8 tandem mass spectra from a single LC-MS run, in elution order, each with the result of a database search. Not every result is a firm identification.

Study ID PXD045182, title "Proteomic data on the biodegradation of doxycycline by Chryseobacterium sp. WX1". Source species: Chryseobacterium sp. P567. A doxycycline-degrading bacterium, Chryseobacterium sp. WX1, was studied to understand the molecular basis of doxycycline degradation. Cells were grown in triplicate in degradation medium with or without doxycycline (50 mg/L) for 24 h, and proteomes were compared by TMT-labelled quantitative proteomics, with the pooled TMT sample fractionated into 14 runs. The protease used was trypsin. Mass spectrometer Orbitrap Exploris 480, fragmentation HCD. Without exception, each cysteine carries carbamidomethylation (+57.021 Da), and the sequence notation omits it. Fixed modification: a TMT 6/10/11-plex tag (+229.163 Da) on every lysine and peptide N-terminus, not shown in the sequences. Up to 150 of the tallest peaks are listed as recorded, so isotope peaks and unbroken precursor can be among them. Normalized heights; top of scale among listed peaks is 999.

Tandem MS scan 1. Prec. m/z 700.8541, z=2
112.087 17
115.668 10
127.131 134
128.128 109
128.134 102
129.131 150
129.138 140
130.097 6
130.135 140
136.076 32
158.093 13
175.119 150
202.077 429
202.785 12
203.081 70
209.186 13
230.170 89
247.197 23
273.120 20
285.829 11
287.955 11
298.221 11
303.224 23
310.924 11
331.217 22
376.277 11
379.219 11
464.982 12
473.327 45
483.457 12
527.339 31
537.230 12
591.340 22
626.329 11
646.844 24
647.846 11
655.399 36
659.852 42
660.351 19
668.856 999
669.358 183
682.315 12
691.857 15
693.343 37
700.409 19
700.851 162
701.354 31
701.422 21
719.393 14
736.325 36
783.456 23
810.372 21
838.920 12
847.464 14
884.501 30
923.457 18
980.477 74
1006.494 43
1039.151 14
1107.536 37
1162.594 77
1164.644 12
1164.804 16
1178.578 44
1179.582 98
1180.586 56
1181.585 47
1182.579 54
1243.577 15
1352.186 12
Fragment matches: immonium R-NH3 = 112.087, tag reporter = 127.131, tag reporter = 128.128, tag reporter = 128.134, tag reporter = 129.131, tag reporter = 129.138, tag reporter = 130.135, immonium Y = 136.076, y1-NH3 = 158.093, y1 = 175.119, cleaved tag = 230.170, y2-NH3 = 273.120, a1 = 303.224, b1 = 331.217, b3-CH4SO = 527.339, y4-NH3 = 537.230, b3 = 591.340, b4-CH4SO = 655.399, precursor-CH4SO++ = 668.856, precursor-CH4SO++ iso1 = 669.358, y5 = 682.315, precursor-H2O++ = 691.857, precursor++ = 700.851, precursor++ iso1 = 701.354, b4 = 719.393, b5-CH4SO = 783.456, y6 = 810.372, b5 = 847.464, b6-CH4SO = 884.501, y7 = 923.457, y8-CH4SO = 1006.494, b8-CH4SO = 1162.594
Peptide call: TM[Oxidation]IQQTYDR (strong, 90%)
Error: -2.3 ppm
Matched intensity: 67%

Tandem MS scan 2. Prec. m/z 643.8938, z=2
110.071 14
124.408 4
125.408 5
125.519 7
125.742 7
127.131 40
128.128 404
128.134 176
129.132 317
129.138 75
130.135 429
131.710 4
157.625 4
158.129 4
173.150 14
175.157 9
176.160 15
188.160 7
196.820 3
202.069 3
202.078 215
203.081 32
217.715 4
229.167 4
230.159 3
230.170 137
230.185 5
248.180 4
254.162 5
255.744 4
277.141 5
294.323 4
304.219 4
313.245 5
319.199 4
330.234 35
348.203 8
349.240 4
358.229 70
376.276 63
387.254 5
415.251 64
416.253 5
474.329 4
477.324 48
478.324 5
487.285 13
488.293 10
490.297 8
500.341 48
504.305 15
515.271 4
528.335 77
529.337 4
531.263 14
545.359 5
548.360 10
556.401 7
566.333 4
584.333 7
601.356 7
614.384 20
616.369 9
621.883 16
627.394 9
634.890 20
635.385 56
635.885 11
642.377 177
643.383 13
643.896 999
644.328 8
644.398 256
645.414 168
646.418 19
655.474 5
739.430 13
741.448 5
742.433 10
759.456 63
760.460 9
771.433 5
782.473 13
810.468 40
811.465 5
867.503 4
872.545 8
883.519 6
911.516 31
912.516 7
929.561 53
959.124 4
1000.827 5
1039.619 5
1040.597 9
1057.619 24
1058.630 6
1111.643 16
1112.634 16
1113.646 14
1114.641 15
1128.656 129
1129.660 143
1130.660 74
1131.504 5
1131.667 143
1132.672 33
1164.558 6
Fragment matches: tag reporter = 127.131, tag reporter = 128.128, tag reporter = 128.134, tag reporter = 129.132, tag reporter = 129.138, tag reporter = 130.135, cleaved tag = 230.170, a1 = 330.234, b1 = 358.229, y1 = 376.276, a2 = 387.254, b2 = 415.251, b2 iso1 = 416.253, y2 = 477.324, y2 iso1 = 478.324, a3 = 500.341, b3 = 528.335, b3 iso1 = 529.337, y3 = 548.360, precursor-H2O++ = 634.890, precursor-NH3++ = 635.385, precursor-NH3++ iso1 = 635.885, precursor++ = 643.896, precursor++ iso1 = 644.398, b5 = 739.430, y5-H2O = 741.448, y5-NH3 = 742.433, y5 = 759.456, y5 iso1 = 760.460, a6 = 782.473, b6 = 810.468, b6 iso1 = 811.465, y6 = 872.545, a7 = 883.519, b7 = 911.516, b7 iso1 = 912.516, y7 = 929.561
Peptide call: QGINPATK (moderate, 80%); alternatively none of these (very weak, 20%)

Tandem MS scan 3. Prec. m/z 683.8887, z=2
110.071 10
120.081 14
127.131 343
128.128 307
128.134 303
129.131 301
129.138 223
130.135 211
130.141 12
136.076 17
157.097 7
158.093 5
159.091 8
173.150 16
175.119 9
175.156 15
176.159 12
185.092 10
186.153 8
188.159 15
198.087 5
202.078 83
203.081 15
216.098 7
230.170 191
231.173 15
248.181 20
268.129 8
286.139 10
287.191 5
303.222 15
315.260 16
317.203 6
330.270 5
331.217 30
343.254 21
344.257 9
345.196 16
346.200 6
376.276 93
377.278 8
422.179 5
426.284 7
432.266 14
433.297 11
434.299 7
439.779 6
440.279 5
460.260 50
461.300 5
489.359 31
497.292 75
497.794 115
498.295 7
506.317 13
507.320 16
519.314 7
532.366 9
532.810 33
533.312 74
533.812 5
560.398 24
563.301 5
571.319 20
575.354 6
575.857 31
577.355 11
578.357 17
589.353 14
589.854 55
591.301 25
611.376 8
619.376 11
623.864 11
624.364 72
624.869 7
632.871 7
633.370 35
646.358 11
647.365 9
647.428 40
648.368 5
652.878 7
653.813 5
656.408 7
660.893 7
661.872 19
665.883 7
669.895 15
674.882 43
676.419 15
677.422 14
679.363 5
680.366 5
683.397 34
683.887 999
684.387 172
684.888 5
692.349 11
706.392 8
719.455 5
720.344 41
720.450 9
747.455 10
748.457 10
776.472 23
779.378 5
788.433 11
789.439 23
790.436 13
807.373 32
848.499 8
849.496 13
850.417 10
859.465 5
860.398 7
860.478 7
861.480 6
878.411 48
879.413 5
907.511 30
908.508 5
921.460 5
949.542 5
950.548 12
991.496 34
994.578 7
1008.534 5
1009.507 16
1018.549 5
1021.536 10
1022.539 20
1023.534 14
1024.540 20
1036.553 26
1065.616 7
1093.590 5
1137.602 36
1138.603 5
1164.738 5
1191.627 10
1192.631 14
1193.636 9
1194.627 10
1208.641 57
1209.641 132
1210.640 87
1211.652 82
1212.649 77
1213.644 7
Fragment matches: tag reporter = 127.131, tag reporter = 128.128, tag reporter = 128.134, tag reporter = 129.131, tag reporter = 129.138, tag reporter = 130.135, tag reporter = 130.141, cleaved tag = 230.170, cleaved tag iso1 = 231.173, a1 = 303.222, b1 = 331.217, y1 = 376.276, y1 iso1 = 377.278, a2 = 432.266, b2 = 460.260, y2 = 489.359, y3 = 560.398, a3 = 563.301, b3 = 591.301, y4 = 647.428, precursor-H2O++ = 674.882, precursor++ = 683.887, precursor++ iso1 = 684.387, precursor++ iso2 = 684.888, a4 = 692.349, b4 = 720.344, y5 = 776.472, a5 = 779.378, b5 = 807.373, a6 = 850.417, b6-H2O = 860.398, b6 = 878.411, b6 iso1 = 879.413, y6 = 907.511, y6 iso1 = 908.508, b7 = 991.496, y7-H2O = 1018.549, y7 = 1036.553
Peptide call: TEMESALK (strong, 95%)
Error: +3.6 ppm
Matched intensity: 65%

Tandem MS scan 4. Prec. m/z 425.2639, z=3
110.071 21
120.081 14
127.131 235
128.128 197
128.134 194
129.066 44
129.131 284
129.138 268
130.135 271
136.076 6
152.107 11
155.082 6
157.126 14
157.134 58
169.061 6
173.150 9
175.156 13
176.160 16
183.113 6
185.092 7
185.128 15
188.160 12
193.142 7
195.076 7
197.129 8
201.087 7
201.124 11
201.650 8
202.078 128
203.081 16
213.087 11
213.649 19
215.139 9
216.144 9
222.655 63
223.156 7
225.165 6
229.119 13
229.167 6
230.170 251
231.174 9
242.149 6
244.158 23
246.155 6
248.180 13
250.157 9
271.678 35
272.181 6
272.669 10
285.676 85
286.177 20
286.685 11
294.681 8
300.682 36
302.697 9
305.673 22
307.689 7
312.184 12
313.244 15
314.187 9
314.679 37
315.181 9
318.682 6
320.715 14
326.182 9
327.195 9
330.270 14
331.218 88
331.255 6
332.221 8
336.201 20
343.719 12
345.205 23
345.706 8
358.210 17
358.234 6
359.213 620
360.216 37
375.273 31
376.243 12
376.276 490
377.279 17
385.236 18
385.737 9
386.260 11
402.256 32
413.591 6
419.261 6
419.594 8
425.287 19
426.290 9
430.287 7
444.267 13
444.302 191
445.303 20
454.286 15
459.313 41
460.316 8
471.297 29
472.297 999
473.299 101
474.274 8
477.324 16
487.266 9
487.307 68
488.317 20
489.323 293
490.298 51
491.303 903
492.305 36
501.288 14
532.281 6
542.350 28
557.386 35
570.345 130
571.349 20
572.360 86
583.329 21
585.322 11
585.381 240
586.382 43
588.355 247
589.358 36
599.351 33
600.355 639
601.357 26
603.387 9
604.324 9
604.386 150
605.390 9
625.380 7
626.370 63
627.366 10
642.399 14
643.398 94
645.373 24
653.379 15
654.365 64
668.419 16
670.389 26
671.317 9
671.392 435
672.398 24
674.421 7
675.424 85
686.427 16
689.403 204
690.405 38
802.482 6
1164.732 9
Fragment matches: none
Peptide call: none found

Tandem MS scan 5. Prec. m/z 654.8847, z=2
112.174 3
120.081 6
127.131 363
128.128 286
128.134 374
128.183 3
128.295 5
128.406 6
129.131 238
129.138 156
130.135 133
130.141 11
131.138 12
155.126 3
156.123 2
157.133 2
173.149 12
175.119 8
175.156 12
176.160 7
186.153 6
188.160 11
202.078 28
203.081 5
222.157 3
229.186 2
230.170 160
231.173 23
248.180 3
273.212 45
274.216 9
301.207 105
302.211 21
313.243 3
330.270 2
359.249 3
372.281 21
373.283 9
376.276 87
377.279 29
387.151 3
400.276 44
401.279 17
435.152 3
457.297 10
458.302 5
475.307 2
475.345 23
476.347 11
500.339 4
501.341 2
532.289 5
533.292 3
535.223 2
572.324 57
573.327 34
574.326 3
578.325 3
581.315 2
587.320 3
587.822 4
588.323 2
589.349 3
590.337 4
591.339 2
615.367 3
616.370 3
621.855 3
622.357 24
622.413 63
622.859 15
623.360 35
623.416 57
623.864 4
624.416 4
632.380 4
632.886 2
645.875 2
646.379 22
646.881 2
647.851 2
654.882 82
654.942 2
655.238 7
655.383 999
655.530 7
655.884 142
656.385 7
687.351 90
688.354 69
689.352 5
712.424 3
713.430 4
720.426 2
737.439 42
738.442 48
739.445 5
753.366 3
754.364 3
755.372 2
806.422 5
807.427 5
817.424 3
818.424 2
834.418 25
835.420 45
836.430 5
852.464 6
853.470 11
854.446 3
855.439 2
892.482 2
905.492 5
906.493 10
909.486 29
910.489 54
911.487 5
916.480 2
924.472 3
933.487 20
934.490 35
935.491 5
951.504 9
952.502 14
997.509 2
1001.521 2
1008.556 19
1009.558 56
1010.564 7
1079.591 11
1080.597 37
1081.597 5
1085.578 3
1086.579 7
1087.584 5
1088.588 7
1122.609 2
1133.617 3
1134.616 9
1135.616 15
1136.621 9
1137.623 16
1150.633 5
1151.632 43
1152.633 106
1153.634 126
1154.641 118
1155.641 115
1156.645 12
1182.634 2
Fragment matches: none
Peptide call: no peptide assigned

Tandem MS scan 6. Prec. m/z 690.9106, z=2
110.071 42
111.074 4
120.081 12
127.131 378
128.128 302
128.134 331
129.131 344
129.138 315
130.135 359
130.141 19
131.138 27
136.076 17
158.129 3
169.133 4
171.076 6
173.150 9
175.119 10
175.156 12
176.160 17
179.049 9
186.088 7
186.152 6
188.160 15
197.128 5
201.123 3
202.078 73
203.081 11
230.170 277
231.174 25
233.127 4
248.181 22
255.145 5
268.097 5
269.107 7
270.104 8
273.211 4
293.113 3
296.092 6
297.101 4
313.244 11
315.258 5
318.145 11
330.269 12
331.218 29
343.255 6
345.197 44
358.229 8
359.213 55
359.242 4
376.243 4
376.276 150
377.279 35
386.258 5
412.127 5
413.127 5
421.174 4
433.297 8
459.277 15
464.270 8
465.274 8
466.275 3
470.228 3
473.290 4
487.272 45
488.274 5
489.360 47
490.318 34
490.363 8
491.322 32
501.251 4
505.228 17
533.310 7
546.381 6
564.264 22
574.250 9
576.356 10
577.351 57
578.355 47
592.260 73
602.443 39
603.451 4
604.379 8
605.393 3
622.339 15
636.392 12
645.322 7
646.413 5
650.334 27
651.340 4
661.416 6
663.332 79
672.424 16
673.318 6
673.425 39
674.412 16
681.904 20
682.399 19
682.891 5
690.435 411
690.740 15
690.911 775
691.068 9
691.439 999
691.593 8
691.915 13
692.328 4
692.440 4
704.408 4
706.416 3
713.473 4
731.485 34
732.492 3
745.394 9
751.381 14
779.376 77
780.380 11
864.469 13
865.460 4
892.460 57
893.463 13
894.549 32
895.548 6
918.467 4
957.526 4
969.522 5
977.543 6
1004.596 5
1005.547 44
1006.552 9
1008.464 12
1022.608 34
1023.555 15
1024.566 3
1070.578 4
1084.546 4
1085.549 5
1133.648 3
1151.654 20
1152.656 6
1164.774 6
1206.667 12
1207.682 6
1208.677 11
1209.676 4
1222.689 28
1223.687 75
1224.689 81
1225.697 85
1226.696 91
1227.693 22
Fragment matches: tag reporter = 127.131, tag reporter = 128.128, tag reporter = 128.134, tag reporter = 129.131, tag reporter = 129.138, tag reporter = 130.135, tag reporter = 130.141, tag reporter = 131.138, immonium Y = 136.076, cleaved tag = 230.170, cleaved tag iso1 = 231.174, a1 = 331.218, b1 = 359.213, y1 = 376.276, y1 iso1 = 377.279, int. QYE = 421.174, a2 = 459.277, b2 = 487.272, b2 iso1 = 488.274, y2 = 489.360, y2 iso1 = 490.363, y3 = 602.443, y3 iso1 = 603.451, a3 = 622.339, b3 = 650.334, b3 iso1 = 651.340, precursor-H2O++ = 681.904, precursor++ = 690.911, y4-H2O = 713.473, y4 = 731.485, y4 iso1 = 732.492, a4 = 751.381, b4 = 779.376, b4 iso1 = 780.380, a5 = 864.469, b5 = 892.460, b5 iso1 = 893.463, y5 = 894.549, y5 iso1 = 895.548, a6 = 977.543, y6-H2O = 1004.596, b6 = 1005.547, b6 iso1 = 1006.552, y6 = 1022.608
Peptide call: EQYELLK (strong, 90%)
Error: +0.0 ppm
Matched intensity: 57%

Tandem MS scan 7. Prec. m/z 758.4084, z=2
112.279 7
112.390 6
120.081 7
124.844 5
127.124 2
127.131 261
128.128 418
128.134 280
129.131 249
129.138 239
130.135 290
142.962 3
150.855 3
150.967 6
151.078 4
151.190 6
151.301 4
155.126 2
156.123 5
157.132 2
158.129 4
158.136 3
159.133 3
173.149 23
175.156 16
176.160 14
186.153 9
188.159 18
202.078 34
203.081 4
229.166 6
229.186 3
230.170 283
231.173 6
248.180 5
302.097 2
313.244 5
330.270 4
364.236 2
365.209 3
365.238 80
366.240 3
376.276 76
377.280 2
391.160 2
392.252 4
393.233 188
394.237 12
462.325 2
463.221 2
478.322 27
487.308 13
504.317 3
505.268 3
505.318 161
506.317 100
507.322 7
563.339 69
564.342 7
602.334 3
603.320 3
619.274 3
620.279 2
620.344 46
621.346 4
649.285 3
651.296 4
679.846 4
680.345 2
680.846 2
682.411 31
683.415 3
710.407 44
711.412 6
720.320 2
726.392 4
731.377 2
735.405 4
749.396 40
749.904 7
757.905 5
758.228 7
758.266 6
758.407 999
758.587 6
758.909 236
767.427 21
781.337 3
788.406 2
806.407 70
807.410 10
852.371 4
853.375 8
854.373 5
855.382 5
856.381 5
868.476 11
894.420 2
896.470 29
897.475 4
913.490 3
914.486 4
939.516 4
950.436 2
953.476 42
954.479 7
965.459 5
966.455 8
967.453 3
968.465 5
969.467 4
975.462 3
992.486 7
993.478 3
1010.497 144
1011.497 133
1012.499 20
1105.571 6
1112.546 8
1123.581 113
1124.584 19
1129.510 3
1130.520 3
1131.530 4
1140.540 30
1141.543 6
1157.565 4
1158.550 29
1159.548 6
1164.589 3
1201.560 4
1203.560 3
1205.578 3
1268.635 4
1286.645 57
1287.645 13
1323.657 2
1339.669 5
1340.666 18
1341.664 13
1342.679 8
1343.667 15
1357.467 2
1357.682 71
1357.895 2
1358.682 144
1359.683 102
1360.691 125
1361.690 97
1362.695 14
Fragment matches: none
Peptide call: no reliable match

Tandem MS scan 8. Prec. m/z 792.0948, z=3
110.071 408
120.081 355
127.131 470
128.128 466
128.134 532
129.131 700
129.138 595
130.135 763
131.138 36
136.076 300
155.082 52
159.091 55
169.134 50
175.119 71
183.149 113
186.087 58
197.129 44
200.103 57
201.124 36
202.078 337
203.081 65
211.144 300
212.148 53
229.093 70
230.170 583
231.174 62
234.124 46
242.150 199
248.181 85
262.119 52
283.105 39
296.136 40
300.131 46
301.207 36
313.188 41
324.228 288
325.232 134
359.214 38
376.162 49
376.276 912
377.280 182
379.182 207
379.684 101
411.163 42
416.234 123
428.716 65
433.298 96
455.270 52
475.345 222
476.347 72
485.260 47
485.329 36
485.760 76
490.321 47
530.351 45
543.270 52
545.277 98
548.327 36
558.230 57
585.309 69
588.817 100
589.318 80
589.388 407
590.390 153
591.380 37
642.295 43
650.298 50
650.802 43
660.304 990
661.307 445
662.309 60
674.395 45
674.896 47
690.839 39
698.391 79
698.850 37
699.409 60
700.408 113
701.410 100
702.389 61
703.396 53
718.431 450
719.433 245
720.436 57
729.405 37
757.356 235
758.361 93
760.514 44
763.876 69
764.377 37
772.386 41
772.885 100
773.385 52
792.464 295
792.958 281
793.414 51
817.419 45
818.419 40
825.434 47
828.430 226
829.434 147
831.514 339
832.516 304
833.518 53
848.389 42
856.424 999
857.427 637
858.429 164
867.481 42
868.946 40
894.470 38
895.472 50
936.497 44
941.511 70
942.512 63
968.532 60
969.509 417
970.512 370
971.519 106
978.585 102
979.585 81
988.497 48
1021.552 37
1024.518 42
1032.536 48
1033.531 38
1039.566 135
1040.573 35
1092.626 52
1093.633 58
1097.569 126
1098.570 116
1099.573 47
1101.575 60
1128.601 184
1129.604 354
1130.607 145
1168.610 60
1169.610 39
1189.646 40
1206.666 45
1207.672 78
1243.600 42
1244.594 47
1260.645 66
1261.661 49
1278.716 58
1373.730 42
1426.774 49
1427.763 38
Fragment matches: immonium F = 120.081, tag reporter = 127.131, tag reporter = 128.128, tag reporter = 128.134, tag reporter = 129.131, tag reporter = 129.138, tag reporter = 130.135, tag reporter = 131.138, int. PV-CO = 169.134, int. AN = 186.087, int. PV = 197.129, int. QA = 200.103, int. NN = 229.093, cleaved tag = 230.170, cleaved tag iso1 = 231.174, int. NF-CO = 234.124, int. IQ = 242.150, int. NF = 262.119, int. ANN = 300.131, b1 = 301.207, int. IQA = 313.188, int. NNF = 376.162, y1 = 376.276, y1 iso1 = 377.280, b2 = 416.234, y2 = 475.345, y2 iso1 = 476.347, b3 = 545.277, y3 = 589.388, y3 iso1 = 590.390, b4-H2O = 642.295, b4 = 660.304, b4 iso1 = 661.307, b4 iso2 = 662.309, y4 = 718.431, y4 iso1 = 719.433, y4 iso2 = 720.436, b5 = 757.356, b5 iso1 = 758.361, a6 = 828.430, a6 iso1 = 829.434, y5 = 831.514, y5 iso1 = 832.516, y5 iso2 = 833.518, b6 = 856.424, b6 iso1 = 857.427, b6 iso2 = 858.429, a7 = 941.511, a7 iso1 = 942.512, b7 = 969.509, b7 iso1 = 970.512, b7 iso2 = 971.519, y6 = 978.585, y6 iso1 = 979.585, y7 = 1092.626, y7 iso1 = 1093.633, b8 = 1097.569, b8 iso1 = 1098.570, b8 iso2 = 1099.573, b9 = 1168.610, b9 iso1 = 1169.610, y8-NH3 = 1189.646, y8 = 1206.666
Peptide call: ADEDPVIQANNFLENVK (very strong, 99%)
Error: +1.8 ppm
Matched intensity: 66%